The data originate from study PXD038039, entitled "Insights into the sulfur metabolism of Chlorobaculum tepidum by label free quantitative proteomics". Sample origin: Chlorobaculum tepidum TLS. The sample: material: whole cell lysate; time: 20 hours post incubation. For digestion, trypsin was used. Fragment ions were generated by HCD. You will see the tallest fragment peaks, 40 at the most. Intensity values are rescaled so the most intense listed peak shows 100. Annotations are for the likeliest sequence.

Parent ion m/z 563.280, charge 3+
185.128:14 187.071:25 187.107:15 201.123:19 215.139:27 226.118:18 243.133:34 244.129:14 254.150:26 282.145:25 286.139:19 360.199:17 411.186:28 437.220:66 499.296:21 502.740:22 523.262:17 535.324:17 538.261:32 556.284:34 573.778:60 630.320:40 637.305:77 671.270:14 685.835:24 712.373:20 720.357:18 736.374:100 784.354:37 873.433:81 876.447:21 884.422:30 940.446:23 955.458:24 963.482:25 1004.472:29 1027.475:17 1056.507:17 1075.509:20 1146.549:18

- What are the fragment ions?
  - 360.199: y3
- 523.262: y4
- 637.305: y5
- 736.374: y6
- 873.433: y7
- 437.220: y7(2+)
- 1004.472: y8
- 502.740: y8(2+)
- 1075.509: y9
- 538.261: y9(2+)
- 1146.549: y10
- 573.778: y10(2+)
- 630.320: y11(2+)
- 187.071: b2
- 685.835: y12-H2O(2+)
- 282.145: b3-H2O
- 411.186: b4-H2O
- 185.128: int(LA)
- 215.139: int(LE-CO)
- 243.133: int(LE)

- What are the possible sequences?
  - EGLELAAMHVNYGQR (near certain)
Looks chimeric with: VSGVLDDFM(+15.99)K, 2+, precursor 563.78. Ions: b2 187.107, b3 244.129, y5 671.270, y6 784.354, y8 940.446, y9 1027.475